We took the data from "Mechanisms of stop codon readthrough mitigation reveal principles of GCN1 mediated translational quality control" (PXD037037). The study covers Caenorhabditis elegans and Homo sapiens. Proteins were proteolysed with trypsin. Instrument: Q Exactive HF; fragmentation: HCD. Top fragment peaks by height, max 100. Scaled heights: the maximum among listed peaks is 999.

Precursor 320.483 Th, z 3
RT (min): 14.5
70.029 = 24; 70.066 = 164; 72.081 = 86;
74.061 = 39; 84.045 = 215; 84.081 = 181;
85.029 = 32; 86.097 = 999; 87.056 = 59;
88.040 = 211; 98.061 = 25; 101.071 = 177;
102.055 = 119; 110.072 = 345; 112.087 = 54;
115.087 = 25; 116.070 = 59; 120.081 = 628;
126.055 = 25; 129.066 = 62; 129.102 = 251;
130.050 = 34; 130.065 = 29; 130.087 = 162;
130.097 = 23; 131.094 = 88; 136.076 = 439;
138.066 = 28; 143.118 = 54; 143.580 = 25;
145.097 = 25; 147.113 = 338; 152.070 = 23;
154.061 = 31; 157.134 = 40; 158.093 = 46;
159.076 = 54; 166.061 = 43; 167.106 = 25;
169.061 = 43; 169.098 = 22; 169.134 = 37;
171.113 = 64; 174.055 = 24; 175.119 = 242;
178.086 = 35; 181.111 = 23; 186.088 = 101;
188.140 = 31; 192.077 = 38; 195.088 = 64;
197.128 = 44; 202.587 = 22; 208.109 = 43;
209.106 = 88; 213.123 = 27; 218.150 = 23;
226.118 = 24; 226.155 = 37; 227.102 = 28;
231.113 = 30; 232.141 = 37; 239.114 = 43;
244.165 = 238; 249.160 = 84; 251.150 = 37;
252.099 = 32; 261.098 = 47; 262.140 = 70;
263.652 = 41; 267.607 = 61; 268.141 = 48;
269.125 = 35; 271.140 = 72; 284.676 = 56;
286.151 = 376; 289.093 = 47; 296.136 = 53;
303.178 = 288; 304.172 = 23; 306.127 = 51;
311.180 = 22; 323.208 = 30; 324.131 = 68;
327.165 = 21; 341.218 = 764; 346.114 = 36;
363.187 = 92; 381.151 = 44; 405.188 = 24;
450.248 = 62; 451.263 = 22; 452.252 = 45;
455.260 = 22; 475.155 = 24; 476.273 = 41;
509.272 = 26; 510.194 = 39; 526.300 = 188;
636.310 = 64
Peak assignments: 175.119 y1 +R, 303.178 y2 +Q, 450.248 y3 +F, 636.310 y5 +GE, 324.131 b3 +DAH, 381.151 b4 +G, 510.194 b5 +E, 158.093 y1-NH3, 286.151 y2-NH3, 143.580 y2-NH3^2, 169.061 b2-H2O, 88.040 a1, 159.076 a2, 296.136 a3, 84.045 Imm-E-H2O, 101.071 Imm-Q, 102.055 Imm-E, 110.072 Imm-H, 112.087 Imm-R-NH3, 120.081 Imm-F
Sequence: DAHGEFQR (very high)
Cleavages seen: 5 of 7 | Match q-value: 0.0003 | Protein match: Spectrin alpha chain (spc-1, Q21408) | Location: 2096-2103 | Taxon: Caenorhabditis elegans | Order not fixed by the main ion series: D1-H3